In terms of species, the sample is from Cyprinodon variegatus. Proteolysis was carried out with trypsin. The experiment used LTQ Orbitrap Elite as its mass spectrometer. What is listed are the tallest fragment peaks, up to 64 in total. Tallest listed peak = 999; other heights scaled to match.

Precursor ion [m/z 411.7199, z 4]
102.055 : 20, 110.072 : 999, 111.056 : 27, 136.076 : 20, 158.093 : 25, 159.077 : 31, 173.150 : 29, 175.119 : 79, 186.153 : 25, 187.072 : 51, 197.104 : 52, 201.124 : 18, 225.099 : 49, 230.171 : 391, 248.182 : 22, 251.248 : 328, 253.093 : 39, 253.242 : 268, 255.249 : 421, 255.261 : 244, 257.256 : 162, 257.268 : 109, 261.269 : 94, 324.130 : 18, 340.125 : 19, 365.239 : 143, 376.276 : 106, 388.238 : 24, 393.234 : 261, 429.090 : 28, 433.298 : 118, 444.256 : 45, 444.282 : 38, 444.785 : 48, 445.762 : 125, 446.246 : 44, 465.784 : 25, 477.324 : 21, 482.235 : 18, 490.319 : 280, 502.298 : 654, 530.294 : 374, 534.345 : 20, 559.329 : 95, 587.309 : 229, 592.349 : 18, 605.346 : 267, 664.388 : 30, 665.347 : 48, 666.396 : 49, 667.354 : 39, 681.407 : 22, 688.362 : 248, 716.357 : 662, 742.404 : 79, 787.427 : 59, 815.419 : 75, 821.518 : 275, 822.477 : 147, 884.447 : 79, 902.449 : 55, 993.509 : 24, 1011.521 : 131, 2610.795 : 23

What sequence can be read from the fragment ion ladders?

Precursor m/z = 411.7199, charge = 4+, neutral mass = 1642.850 Da.

Take water plus a proton (19.018) as the start and read the y series from the C-terminus:
y1 376.276: +357.258 = K(+229.16)
y2 433.298: +57.022 = G
y3 490.319: +57.021 = G
y4 605.346: +115.027 = D
y5 742.404: +137.058 = H
Between the last y ion and the whole peptide (MH+): 901.45 = residues not identified by this step

b ions: N-terminus first, starting mass one proton (1.007):
b1 393.234: +392.227 = Y with the terminal +229.16
b2 530.294: +137.060 = H
b3 587.309: +57.015 = G
b4 716.357: +129.048 = E
b5 815.419: +99.062 = V
b6 902.449: +87.030 = S

The peptide [+229.1629]-YHGEVSHDGGK[+229.1629] is the match, with a theoretical mass of 1642.847 Da.

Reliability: high, 99%
Fragment assignments: 376.276 is y1 +K[+229.1629], 433.298 is y2 +G, 490.319 is y3 +G, 605.346 is y4 +D, 742.404 is y5 +H, 393.234 is b1 +[+229.1629]-Y, 530.294 is b2 +H, 587.309 is b3 +G, 716.357 is b4 +E, 815.419 is b5 +V, 902.449 is b6 +S, 884.447 is b6-H2O, 365.239 is a1, 502.298 is a2, 688.362 is a4, 787.427 is a5, 159.077 is internal-GE-CO, 187.072 is internal-GE, 197.104 is internal-SH-CO, 225.099 is internal-SH, 253.093 is internal-HD, 324.130 is internal-HGE, 340.125 is internal-SHD, 102.055 is immonium E, 110.072 is immonium H, 136.076 is immonium Y, 230.171 is tag ion